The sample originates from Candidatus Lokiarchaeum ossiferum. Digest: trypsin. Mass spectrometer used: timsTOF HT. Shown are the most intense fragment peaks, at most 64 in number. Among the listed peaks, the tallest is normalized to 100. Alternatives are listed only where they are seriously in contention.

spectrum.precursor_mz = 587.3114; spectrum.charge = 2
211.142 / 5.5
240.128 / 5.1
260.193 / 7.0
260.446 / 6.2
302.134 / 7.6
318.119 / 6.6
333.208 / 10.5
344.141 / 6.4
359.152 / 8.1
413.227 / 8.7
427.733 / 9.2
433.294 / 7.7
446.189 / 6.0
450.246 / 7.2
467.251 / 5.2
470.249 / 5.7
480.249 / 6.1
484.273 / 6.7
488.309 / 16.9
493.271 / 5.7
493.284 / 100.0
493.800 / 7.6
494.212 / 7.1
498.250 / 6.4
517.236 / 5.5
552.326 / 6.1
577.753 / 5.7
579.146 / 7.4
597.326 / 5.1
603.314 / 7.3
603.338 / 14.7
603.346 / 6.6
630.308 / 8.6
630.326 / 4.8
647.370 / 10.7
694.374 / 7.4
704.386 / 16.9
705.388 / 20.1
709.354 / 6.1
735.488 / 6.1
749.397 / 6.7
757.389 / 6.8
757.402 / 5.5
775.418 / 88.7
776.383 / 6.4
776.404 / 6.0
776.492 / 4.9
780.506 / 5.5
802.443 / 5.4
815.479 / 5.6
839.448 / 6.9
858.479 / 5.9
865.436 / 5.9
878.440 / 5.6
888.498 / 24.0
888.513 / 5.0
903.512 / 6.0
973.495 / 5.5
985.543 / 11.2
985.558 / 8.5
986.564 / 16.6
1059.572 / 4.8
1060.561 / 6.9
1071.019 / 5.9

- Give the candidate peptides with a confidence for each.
  GMPLATDVELK 0.99

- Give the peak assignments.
  y2 260.19 | b5 470.25 | y9-H2O²⁺ 484.27 | y4 488.31 | y9²⁺ 493.28 | int(PLATDV) 597.33 | y5 603.34 | y6 704.39 | y7-H2O 757.40 | y7 775.42 | y8 888.50 | y9 985.56

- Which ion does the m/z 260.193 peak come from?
  The signal at m/z 260.193 is annotated y2: the last 2 residues (LK), charge 1+.

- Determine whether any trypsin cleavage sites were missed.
  The peptide contains none.

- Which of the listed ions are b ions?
  b5.